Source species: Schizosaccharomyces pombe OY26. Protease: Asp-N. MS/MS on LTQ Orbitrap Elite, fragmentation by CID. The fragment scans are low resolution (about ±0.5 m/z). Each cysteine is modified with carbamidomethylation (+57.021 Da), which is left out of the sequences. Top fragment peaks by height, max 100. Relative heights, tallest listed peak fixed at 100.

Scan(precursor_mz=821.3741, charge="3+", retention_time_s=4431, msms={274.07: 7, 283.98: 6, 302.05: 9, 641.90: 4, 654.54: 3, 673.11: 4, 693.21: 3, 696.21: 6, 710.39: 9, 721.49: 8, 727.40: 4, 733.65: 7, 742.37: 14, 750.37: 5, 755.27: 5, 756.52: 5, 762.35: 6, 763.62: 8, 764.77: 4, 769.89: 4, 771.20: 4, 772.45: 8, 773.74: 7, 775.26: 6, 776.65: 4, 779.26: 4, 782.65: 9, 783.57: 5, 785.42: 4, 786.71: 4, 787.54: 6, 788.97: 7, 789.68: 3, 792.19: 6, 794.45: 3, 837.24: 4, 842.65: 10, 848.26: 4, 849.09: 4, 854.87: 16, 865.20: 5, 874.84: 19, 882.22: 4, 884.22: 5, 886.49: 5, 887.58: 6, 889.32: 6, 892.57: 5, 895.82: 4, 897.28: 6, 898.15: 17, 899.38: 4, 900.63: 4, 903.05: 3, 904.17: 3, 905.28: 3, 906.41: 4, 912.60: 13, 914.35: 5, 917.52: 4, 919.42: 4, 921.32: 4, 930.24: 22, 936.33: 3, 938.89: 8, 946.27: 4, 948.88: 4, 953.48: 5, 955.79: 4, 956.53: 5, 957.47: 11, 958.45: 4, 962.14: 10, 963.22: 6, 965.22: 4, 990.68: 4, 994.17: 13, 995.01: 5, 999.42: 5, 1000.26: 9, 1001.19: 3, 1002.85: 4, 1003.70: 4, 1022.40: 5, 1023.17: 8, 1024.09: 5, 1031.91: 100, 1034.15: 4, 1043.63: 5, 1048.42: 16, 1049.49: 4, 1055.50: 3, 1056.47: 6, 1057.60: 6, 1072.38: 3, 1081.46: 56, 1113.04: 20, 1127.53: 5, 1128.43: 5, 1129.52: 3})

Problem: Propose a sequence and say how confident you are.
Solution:
* DWVGEQGAGHYVKM[Oxidation]VHNGIEYG	good, 95%

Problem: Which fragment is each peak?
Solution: y16++ = 874.84 | y17++ = 938.89 | y19++ = 1031.91 | y20++ = 1081.46 | b2 = 302.05 | b19++ = 1048.42 | b20+++ = 742.37 | y18-H2O++ = 994.17

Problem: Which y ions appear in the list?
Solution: y16, y17, y19 and y20.